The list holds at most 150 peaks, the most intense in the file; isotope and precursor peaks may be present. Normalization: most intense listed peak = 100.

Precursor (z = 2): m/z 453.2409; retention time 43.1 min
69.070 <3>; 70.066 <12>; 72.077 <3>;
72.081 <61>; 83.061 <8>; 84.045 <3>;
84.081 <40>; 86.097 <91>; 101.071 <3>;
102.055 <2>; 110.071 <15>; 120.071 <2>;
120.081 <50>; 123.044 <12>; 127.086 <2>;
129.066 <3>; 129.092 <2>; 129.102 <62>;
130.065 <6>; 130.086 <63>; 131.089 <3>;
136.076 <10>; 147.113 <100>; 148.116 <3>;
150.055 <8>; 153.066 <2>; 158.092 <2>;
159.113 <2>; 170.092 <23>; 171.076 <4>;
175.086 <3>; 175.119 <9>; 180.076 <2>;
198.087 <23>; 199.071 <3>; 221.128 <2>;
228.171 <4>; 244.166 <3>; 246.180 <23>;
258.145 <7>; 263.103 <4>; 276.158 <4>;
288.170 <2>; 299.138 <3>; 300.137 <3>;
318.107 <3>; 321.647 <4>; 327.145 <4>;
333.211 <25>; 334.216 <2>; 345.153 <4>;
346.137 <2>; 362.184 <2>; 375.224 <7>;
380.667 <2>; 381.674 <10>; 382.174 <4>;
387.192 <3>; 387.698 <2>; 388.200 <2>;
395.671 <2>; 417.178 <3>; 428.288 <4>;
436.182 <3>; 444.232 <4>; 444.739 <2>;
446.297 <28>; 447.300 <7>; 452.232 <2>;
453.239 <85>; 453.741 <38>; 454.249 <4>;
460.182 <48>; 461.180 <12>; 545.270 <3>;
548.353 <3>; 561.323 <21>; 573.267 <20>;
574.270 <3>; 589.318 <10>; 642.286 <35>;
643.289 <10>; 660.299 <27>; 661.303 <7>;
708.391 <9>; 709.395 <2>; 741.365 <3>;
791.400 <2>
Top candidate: QS[Dehydrated]FDLSVK (prob. 0.90)
Organism: Homo sapiens
Observed mass: 904.467 Da
Order not shown by the fragments: Q1-S2
Marked peaks: 147.113 = y1, 246.180 = y2, 333.211 = y3, 446.297 = y4, 561.323 = y5, 708.391 = y6, 198.087 = b2, 345.153 = b3, 460.182 = b4, 573.267 = b5, 660.299 = b6, 129.102 = y1-H2O, 130.086 = y1-NH3, 228.171 = y2-H2O, 428.288 = y4-H2O, 180.076 = b2-H2O, 327.145 = b3-H2O, 642.286 = b6-H2O, 101.071 = a1, 170.092 = a2, 545.270 = a5, 444.232 = precursor-H2O(2+), 453.239 = precursor(2+), 263.103 = internal FD, 72.081 = imm V, 84.045 = imm Q-NH3, 84.081 = imm K-NH3, 86.097 = imm L/I, 120.081 = imm F, 131.089 = y1-NH3 isotope, 148.116 = y1 isotope, 334.216 = y3 isotope, 447.300 = y4 isotope, 453.741 = precursor(2+) isotope, 574.270 = b5 isotope, 643.289 = b6-H2O isotope, 661.303 = b6 isotope, 709.395 = y6 isotope

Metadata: Species of origin: Homo sapiens. The protein sample was treated with trypsin for digestion. Recorded on Q Exactive HF.